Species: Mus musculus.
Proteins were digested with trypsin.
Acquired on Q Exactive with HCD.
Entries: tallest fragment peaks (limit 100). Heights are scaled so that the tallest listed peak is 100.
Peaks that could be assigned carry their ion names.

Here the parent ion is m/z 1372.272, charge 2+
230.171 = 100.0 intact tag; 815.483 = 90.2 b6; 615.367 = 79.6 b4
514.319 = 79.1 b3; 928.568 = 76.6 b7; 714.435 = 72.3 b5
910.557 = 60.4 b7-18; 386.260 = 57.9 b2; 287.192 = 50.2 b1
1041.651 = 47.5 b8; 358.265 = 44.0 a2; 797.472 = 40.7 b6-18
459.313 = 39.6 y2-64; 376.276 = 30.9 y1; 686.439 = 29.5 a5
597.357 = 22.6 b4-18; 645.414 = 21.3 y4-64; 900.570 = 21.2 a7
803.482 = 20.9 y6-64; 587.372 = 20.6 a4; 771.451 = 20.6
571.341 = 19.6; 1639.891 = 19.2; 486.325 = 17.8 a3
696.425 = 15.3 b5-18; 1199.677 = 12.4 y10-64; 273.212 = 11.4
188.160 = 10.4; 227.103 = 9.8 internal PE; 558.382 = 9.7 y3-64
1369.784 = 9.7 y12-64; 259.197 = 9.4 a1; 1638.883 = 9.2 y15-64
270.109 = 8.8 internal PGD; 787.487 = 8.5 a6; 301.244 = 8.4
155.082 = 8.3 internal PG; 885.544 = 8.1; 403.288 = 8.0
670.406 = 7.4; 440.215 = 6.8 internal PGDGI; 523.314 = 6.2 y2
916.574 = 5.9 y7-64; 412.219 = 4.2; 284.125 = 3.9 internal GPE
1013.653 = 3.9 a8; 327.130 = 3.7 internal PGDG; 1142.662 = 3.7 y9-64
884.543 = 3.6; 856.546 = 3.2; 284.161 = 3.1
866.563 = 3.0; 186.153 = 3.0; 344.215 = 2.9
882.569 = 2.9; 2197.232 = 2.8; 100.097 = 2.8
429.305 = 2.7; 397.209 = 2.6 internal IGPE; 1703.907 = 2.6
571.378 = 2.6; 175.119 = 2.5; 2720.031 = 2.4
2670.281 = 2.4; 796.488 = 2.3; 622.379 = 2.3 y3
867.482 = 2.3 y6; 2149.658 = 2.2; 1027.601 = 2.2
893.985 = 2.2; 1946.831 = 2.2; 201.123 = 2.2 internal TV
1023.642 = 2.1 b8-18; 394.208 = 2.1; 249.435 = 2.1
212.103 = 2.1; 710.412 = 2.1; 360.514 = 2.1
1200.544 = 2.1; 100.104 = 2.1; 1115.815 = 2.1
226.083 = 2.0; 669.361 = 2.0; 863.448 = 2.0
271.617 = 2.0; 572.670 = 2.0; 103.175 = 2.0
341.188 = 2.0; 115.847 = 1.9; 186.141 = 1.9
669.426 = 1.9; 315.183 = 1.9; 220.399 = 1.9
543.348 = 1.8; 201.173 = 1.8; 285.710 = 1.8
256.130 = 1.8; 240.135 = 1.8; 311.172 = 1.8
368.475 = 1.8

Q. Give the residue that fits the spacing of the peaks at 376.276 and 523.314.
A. The difference is 147.038, which corresponds to methionine (M) with oxidation, residue mass 147.035.

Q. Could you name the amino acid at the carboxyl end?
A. Lysine, K.

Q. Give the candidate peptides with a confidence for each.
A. (tmt)-GVQTVTLIPGDGIGPEISASVM(ox)K(tmt)
Est. probability: 0.99